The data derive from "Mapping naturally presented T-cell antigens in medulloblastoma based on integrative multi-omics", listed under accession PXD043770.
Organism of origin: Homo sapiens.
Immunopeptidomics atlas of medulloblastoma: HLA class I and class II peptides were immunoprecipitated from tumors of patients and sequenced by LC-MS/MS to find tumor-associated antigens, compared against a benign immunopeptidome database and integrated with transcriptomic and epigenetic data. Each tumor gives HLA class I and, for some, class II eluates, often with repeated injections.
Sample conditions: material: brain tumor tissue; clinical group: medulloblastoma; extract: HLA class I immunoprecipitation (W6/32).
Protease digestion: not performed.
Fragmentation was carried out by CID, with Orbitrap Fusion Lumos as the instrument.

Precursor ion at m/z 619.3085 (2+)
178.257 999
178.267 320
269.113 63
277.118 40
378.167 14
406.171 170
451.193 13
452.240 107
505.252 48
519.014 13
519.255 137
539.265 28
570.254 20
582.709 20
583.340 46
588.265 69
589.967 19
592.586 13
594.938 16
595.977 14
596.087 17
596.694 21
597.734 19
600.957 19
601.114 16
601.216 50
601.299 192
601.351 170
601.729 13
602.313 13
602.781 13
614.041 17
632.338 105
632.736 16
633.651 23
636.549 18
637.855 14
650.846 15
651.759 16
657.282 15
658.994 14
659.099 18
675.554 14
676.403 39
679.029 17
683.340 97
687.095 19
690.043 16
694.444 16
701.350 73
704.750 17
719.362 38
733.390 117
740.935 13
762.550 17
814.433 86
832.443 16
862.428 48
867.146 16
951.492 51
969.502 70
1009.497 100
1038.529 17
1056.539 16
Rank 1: EVFETIIHSY
Match probability: 99%
Formula: C58H84N12O18; Error: -0.2 ppm; Explained intensity: 32%; Cleavages seen: 8 of 9; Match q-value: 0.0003; Organism: Homo sapiens; Observed mass: 1236.602 Da; Residues whose order the peaks leave open: E1-V2
Annotation:
269.113,y2
378.167,FET internal
406.171,y3
505.252,y8(2+)
519.255,y4
588.265,b5-H2O
632.338,y5
701.350,b6-H2O
719.362,b6
733.390,y6
814.433,b7-H2O
832.443,b7
862.428,y7
951.492,b8-H2O
969.502,b8
1009.497,y8
1038.529,b9-H2O
1056.539,b9